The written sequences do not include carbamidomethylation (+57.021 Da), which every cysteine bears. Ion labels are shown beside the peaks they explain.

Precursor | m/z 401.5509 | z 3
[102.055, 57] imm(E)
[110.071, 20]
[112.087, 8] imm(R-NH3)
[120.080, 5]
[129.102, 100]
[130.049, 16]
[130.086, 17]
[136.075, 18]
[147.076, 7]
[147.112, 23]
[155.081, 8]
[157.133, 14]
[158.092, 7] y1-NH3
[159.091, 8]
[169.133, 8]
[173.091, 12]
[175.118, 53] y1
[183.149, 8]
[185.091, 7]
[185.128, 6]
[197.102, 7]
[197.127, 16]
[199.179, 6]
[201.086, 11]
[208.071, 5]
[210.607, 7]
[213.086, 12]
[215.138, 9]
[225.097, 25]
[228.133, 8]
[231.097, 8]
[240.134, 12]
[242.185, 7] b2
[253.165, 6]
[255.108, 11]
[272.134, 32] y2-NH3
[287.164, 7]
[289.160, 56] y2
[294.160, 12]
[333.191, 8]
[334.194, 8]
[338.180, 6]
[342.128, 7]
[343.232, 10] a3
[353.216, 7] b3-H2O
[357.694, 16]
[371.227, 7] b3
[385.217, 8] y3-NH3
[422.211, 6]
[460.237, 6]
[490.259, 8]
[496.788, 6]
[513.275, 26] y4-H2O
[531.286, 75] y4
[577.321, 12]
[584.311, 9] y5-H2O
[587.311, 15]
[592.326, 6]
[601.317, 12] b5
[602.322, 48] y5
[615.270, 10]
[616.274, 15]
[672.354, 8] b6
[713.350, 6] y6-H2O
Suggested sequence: LKETEAEINR (high, 98%)
Monoisotopic mass: 1201.6303 Da | Error: +0.5 ppm | Matched intensity: 43% | Protein: Myosin-10-like (LOC116307794, A0A6P8J216) | Location: 1326-1335 | Neutral mass: 1201.631 Da | Order not shown by the fragments: L1-K2, T4-E5, E7-I8

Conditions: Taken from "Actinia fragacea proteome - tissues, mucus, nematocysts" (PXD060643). The sample was prepared from Actinia fragacea. enzyme=trypsin. The data come from Q Exactive HF.